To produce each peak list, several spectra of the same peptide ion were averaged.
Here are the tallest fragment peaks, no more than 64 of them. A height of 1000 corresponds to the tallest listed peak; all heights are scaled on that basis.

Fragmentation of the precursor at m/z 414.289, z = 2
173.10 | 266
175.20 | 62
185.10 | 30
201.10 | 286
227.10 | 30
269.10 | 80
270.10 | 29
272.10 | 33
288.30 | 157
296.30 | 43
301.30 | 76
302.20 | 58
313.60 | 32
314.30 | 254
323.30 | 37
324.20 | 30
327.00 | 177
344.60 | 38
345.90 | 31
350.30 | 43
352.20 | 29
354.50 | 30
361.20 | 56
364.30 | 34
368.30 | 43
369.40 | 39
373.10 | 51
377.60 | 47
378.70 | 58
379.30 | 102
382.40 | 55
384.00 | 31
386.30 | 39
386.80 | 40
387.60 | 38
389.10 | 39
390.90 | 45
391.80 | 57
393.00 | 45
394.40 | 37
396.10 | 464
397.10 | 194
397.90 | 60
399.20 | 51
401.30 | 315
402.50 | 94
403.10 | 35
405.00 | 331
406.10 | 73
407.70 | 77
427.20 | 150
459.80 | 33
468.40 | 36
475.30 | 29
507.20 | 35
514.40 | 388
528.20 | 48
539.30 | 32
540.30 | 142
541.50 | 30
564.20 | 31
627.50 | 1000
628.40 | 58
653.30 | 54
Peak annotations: y1 +R (175.20), y2 +I (288.30), y3 +L (401.30), y4 +L (514.40), y5 +L (627.50), b2 +SL (201.10), b3 +L (314.30), b4 +L (427.20), b5 +L (540.30), b3-18 (296.30), a2 (173.10), precursor-18^2 (405.00), y5 M+1 (628.40)
First choice: SLLLLIR
Confidence in the match: moderate, 80%
Also possible: SLILLLR (very weak, 20%)
The sequence fits with Ile and with Leu.

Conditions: The sample was taken from Schizosaccharomyces pombe. Note that fragmentation was by CID. Expect fragment mass errors of up to 0.5 m/z.